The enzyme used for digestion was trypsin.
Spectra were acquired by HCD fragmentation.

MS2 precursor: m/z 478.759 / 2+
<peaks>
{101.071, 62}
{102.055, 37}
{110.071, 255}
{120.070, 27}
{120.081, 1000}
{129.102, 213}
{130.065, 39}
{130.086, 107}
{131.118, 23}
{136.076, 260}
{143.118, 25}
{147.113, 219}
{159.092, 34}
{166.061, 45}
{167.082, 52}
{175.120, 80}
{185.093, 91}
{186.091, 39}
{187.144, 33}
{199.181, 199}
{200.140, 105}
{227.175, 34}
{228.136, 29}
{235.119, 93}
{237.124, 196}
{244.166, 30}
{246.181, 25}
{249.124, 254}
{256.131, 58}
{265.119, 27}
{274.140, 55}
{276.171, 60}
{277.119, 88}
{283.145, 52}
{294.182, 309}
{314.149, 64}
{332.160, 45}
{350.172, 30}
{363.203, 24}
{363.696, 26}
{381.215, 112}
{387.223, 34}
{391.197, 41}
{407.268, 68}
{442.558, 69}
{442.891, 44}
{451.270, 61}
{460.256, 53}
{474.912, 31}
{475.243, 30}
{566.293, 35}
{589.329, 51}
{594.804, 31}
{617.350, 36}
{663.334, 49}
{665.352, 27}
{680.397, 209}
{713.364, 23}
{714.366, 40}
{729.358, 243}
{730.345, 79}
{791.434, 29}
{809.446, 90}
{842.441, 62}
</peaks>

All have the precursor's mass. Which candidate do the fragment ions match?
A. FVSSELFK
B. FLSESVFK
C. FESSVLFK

It's C: FESSVLFK.

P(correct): 0.99
Peaks accounted for: 147.113 y1 | 294.182 y2 | 407.268 y3 | 680.397 y6 | 809.446 y7 | 277.119 b2 | 663.334 b6 | 129.102 y1-H2O | 130.086 y1-NH3 | 276.171 y2-H2O | 791.434 y7-H2O | 249.124 a2 | 256.131 internal-SSV-H2O | 274.140 internal-SSV | 387.223 internal-SSVL | 102.055 Imm-E | 120.081 Imm-F